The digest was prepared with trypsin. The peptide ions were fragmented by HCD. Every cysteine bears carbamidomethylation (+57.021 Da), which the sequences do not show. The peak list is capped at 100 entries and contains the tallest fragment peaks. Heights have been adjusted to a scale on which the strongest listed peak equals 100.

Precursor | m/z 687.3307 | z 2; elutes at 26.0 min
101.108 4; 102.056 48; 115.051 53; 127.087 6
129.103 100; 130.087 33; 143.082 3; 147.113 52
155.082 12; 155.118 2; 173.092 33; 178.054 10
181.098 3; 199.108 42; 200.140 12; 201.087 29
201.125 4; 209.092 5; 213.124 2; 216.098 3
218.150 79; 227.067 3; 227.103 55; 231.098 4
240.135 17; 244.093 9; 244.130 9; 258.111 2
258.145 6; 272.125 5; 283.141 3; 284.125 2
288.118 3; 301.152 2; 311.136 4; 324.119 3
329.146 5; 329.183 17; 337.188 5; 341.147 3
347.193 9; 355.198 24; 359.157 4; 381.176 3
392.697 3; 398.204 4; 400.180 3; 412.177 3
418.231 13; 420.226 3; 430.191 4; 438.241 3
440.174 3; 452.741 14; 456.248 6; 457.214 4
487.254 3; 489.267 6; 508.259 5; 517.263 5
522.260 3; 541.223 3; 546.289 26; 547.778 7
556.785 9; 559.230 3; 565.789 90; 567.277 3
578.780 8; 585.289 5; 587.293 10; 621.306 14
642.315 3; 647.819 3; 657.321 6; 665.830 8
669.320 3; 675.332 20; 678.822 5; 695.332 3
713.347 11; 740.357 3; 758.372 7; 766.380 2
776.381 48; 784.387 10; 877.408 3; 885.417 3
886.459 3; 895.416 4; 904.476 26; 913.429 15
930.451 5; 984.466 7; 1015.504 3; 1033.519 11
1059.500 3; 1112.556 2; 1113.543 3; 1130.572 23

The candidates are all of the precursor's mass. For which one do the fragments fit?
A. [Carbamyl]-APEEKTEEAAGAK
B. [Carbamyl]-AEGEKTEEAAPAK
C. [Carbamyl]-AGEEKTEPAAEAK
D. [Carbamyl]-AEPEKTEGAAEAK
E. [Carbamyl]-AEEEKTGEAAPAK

(D)

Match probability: 99%
Explained peaks:
* 101.108 = imm(K)
* 102.056 = imm(E)
* 115.051 = b1
* 129.103 = y1-H2O
* 130.087 = y1-NH3
* 143.082 = internal AA
* 147.113 = y1
* 173.092 = internal AE-CO
* 199.108 = internal EP-CO
* 200.140 = y2-H2O
* 201.087 = internal AE
* 201.125 = y2-NH3
* 209.092 = internal EP-H2O
* 216.098 = a2
* 218.150 = y2
* 227.103 = internal EP
* 231.098 = internal TE
* 240.135 = internal EK-H2O
* 244.093 = b2
* 258.111 = internal EGA
* 258.145 = internal EK
* 272.125 = internal AAE
* 288.118 = internal TEG
* 329.146 = internal EGAA
* 329.183 = y3-H2O
* 337.188 = internal PEK-H2O
* 341.147 = b3
* 347.193 = y3
* 355.198 = internal PEK
* 359.157 = internal TEGA
* 418.231 = y4
* 452.741 = y9++
* 456.248 = internal PEKT
* 489.267 = y5
* 508.259 = y10-H2O++
* 517.263 = y10++
* 546.289 = y6
* 556.785 = y11-H2O++
* 565.789 = y11++
* 585.289 = internal PEKTE
* 621.306 = y12-H2O++
* 642.315 = internal PEKTEG
* 657.321 = y7-H2O
* 675.332 = y7
* 678.822 = precursor-NH3++
* 758.372 = y8-H2O
* 776.381 = y8
* 886.459 = y9-H2O
* 904.476 = y9
* 1015.504 = y10-H2O
* 1033.519 = y10
* 1112.556 = y11-H2O
* 1113.543 = y11-NH3
* 1130.572 = y11